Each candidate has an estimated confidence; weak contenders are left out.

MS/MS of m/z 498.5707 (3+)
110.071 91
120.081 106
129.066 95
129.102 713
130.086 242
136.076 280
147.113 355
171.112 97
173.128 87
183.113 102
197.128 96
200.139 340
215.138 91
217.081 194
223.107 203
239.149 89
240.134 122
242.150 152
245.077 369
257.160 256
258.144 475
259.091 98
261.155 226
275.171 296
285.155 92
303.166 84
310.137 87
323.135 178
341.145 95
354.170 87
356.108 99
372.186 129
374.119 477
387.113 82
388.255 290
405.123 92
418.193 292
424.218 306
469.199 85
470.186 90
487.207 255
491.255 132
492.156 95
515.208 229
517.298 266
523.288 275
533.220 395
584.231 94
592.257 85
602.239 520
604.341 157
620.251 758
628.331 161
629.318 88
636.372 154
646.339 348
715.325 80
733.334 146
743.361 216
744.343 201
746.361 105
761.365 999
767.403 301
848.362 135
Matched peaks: 147.11 is y1 +K, 275.17 is y2 +Q, 388.26 is y3 +L, 517.30 is y4 +E, 646.34 is y5 +E, 761.37 is y6 +D, 303.17 is b3 +KSS, 418.19 is b4 +D, 533.22 is b5 +D, 620.25 is b6 +S, 733.33 is b7 +L, 848.36 is b8 +D, 129.10 is y1-H2O, 130.09 is y1-NH3, 257.16 is y2-H2O, 258.14 is y2-NH3, 628.33 is y5-H2O, 629.32 is y5-NH3, 743.36 is y6-H2O, 744.34 is y6-NH3, 372.19 is y6-H2O++, 285.16 is b3-H2O, 515.21 is b5-H2O, 602.24 is b6-H2O, 715.33 is b7-H2O, 592.26 is a6, 217.08 is internal DE-CO, 242.15 is internal LQ, 245.08 is internal DE, 259.09 is internal EE, 356.11 is internal DEE-H2O, 374.12 is internal DEE, 405.12 is internal SSDD
Best candidate: KSSDDSLDEELQK [99%]
Molecular formula: C60H100N16O28 | Error: +0.7 ppm | From protein: Uncharacterized protein (MEDL_12583, A0A8S3QXK3) | Position in protein: 293-305 | Organism: Mytilus edulis | Neutral mass: 1492.690 Da | Residues whose order the peaks leave open: K1-S3

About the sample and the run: This sample is of Mytilus edulis origin. Sample details: material: digestive gland mitochondria; extract: phosphoprotein enrichment; treatment: hypoxia-reoxygenation (10 min anoxia, 15 min reoxygenation). The peptides result from digestion with trypsin. Spectrometer: Q Exactive.